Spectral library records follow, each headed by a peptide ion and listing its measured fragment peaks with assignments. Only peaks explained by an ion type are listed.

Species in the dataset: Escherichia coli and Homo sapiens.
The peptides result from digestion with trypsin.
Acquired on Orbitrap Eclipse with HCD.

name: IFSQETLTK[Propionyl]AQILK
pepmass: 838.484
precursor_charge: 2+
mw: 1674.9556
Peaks
120.081 ... 62 immonium F, 129.102 ... 42 y1-H2O, 130.086 ... 13 y1-NH3, 147.113 ... 29 y1,
216.098 ... 40 int SQ, 233.165 ... 100 a2, 242.150 ... 17 int QI, 258.108 ... 14 int QE,
260.197 ... 34 y2, 261.160 ... 59 b2, 286.176 ... 10 int TK[Propionyl], 345.141 ... 19 int SQE,
348.192 ... 13 b3, 373.282 ... 18 y3, 485.272 ... 12 int TK[Propionyl]AQ, 501.340 ... 26 y4,
572.377 ... 43 y5, 756.498 ... 32 y6, 857.546 ... 76 y7, 970.629 ... 47 y8,
1071.675 ... 68 y9, 1182.709 ... 10 y10-H2O, 1183.710 ... 11 y10-H2O 13C, 1200.719 ... 49 y10,
1415.812 ... 36 y12, 1416.812 ... 38 y12 13C
Match confidence: probable

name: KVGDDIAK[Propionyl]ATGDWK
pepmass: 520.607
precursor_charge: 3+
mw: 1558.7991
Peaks
129.102 ... 44 y1-H2O, 147.112 ... 27 y1, 159.091 ... 26 immonium W, 333.192 ... 76 y2,
505.240 ... 30 y4, 515.246 ... 44 b5, 600.335 ... 15 a6, 606.288 ... 63 y5,
628.330 ... 47 b6, 659.315 ... 22 y6-H2O, 677.325 ... 100 y6, 699.366 ... 35 b7,
861.446 ... 30 y7, 883.487 ... 12 b8, 932.483 ... 12 y8
Match confidence: probable